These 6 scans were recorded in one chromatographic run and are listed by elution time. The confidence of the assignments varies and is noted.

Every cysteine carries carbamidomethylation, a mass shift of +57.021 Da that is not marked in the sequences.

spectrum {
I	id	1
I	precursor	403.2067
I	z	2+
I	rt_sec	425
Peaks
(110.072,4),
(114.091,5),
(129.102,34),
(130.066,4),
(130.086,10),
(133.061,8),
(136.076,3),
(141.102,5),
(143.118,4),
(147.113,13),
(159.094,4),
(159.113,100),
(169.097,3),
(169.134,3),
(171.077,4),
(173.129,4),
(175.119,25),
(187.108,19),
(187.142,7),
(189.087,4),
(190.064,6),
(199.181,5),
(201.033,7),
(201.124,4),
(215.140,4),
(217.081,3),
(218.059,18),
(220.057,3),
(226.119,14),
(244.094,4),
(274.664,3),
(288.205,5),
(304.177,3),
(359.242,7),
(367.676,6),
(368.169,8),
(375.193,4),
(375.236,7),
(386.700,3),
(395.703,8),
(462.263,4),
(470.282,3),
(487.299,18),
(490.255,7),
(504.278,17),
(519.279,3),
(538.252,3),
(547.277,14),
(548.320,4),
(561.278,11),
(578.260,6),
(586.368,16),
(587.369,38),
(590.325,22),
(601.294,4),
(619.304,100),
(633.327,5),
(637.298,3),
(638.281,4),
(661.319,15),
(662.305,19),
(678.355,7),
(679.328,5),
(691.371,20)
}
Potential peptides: {"SVDESLR": "80%", "other": "20%"}
Fragment ions: 159.113 [a2], 169.097 [b2-H2O], 175.119 [y1], 187.108 [b2], 288.205 [y2], 375.236 [y3], 504.278 [y4], 601.294 [y5-H2O], 619.304 [y5]

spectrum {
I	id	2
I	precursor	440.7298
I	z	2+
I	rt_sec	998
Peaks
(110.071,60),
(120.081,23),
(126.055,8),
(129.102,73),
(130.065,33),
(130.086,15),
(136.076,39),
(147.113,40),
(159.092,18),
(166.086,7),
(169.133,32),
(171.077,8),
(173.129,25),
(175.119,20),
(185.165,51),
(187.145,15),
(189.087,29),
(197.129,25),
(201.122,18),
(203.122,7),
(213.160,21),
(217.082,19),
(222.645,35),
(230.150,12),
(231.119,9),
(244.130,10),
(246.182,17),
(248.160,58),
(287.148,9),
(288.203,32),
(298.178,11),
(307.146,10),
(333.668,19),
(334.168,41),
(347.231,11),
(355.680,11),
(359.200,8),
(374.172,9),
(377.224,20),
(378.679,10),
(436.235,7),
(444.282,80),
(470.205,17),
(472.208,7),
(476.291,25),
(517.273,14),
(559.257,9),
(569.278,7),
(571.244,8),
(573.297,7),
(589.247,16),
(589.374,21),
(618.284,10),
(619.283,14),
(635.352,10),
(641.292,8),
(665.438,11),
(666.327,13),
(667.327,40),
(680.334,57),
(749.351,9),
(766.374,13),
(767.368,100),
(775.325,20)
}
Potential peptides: {"ISYNDLR": "80%", "other": "20%"}
Fragment ions: 136.076 [imm Y], 173.129 [a2], 175.119 [y1], 201.122 [b2], 288.203 [y2], 517.273 [y4], 680.334 [y5], 749.351 [y6-H2O], 767.368 [y6]
Probable co-eluting peptide: SEDKEWVPVTK, charge 3, m/z 439.89; its peaks: 147.113 [y1], 217.082 [b2], 248.160 [y2], 347.231 [y3], 444.282 [y4], 589.247 [b5], 775.325 [b6]

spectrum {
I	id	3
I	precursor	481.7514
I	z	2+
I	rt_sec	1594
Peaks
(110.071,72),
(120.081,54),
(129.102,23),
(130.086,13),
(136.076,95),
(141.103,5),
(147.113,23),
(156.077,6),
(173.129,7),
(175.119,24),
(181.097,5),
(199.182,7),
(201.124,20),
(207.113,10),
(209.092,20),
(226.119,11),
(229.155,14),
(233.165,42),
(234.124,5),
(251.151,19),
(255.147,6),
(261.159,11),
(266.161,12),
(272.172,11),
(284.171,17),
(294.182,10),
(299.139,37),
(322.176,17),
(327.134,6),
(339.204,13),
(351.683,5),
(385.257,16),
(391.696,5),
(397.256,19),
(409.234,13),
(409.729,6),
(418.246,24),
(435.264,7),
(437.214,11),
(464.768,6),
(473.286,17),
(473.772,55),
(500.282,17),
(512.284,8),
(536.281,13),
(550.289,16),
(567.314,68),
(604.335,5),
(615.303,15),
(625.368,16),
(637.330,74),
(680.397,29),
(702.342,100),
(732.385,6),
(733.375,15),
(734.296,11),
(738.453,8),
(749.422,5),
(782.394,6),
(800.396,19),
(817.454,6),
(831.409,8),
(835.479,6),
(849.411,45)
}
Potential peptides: {"IFSDDIPR": "99%"}
Elemental formula: C43H67N11O14 | Error: +1.4 ppm
Fragment ions: 120.081 [imm F], 175.119 [y1], 233.165 [a2], 255.147 [y2-NH3], 261.159 [b2], 272.172 [y2], 385.257 [y3], 500.282 [y4], 615.303 [y5], 702.342 [y6], 831.409 [y7-H2O], 849.411 [y7]
Probable co-eluting peptide: YYTVFDR, charge 2, m/z 482.23; its peaks: 327.134 [b2], 437.214 [y3], 536.281 [y4], 637.330 [y5], 800.396 [y6]

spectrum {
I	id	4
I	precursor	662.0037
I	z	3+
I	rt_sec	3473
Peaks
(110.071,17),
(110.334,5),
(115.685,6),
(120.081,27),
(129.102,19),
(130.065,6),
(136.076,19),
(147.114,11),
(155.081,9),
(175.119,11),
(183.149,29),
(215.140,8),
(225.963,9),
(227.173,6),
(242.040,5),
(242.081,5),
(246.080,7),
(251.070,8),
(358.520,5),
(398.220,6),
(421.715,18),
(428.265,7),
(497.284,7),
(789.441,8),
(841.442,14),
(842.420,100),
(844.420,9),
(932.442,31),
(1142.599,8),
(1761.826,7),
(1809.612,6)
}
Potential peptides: {"FLHVFAGCPIPGMEPVGR": "90%"}
Elemental formula: C91H138N24O22S2 | Error: +1.7 ppm
Fragment ions: 110.071 [imm H], 120.081 [imm F], 155.081 [int PG], 175.119 [y1], 398.220 [b3], 421.715 [y8++], 428.265 [y4], 497.284 [b4], 842.420 [y8], 932.442 [b8], 1142.599 [b10]

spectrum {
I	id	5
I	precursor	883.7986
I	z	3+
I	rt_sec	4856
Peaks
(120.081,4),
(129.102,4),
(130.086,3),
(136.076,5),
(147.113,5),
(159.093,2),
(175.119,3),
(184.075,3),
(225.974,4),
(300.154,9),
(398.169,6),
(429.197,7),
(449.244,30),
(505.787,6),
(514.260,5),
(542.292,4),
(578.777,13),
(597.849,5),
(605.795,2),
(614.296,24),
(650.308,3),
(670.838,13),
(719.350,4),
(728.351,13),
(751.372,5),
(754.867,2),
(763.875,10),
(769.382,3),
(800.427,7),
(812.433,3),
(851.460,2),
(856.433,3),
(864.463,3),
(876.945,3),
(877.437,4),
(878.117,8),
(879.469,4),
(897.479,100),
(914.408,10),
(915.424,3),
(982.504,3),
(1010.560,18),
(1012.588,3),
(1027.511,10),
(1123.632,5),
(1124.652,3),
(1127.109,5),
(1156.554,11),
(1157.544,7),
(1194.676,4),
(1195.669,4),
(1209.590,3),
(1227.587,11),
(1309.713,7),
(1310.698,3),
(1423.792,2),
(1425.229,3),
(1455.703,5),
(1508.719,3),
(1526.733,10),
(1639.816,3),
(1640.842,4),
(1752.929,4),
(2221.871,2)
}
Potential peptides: no reliable match

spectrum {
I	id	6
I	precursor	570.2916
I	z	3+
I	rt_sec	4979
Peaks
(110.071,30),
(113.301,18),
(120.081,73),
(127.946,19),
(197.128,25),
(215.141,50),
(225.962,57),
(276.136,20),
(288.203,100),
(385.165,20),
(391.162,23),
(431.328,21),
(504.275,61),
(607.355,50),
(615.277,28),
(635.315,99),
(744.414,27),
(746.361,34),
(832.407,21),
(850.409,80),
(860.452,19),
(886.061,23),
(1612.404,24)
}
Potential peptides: {"ELFQDLLSQMTDLR": "90%"}
Elemental formula: C74H121N19O25S | Error: +1.6 ppm
Fragment ions: 120.081 [imm F], 215.141 [a2], 288.203 [y2], 391.162 [int FQD], 504.275 [y4], 615.277 [b5-H2O], 635.315 [y5], 746.361 [b6], 832.407 [y7-H2O], 850.409 [y7]

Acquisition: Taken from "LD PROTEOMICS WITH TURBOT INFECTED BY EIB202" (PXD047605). Derived from Scophthalmus maximus. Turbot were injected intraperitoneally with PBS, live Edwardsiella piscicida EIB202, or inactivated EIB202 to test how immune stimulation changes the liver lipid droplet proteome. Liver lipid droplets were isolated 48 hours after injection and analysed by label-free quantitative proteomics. The sample: material: liver lipid droplets; time: 48 hours post-injection; treatment: PBS injection (control). The protein sample was treated with trypsin for digestion. Run on Q Exactive HF, fragmented with HCD.